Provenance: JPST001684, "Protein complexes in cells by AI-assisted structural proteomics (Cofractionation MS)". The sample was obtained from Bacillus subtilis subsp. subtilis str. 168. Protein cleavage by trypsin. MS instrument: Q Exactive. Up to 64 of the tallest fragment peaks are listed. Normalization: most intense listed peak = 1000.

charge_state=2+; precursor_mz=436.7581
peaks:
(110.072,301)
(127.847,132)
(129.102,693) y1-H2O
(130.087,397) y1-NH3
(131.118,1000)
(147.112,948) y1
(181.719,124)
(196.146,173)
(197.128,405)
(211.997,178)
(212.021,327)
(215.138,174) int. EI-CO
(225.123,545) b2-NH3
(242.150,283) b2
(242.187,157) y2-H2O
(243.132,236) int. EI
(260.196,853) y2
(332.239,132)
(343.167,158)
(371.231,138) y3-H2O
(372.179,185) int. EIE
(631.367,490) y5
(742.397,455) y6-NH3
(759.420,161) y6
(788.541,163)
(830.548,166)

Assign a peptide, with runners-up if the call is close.
LQEIEIK - very likely